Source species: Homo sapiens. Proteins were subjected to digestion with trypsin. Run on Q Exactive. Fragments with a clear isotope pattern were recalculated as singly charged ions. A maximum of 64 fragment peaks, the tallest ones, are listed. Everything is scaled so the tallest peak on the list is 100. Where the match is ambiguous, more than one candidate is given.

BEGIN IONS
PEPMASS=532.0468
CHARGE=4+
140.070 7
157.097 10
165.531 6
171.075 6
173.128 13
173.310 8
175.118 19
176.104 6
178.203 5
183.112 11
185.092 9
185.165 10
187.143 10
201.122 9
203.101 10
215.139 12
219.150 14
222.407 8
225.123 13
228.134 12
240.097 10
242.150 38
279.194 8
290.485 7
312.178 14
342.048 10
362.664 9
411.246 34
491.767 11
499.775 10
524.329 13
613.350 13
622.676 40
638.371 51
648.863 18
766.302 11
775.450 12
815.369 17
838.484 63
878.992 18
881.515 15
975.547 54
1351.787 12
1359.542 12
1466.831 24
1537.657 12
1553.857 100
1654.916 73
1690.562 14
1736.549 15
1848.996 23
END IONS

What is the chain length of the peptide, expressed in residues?
19 amino acid residues.

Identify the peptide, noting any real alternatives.
- LQQTTSGLAHLHSLNIVHR, probability 99%

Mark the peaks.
[(175.118, "y1 +R"), (312.178, "y2 +H"), (411.246, "y3 +V"), (524.329, "y4 +I"), (638.371, "y5 +N"), (838.484, "y7 +SL"), (975.547, "y8 +H"), (613.350, "y10++ +HL"), (648.863, "y11++ +A"), (1466.831, "y13 +GL"), (1553.857, "y14 +S"), (1654.916, "y15 +T"), (242.150, "b2 +LQ"), (225.123, "b2-NH3"), (173.128, "internal-SL-CO"), (183.112, "internal-SL-H2O"), (185.092, "internal-TT-H2O"), (201.122, "internal-SL"), (203.101, "internal-TT"), (228.134, "internal-LN")]

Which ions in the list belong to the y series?
y1, y2, y3, y4, y5, y7, y8, y10, y11, y13, y14 and y15.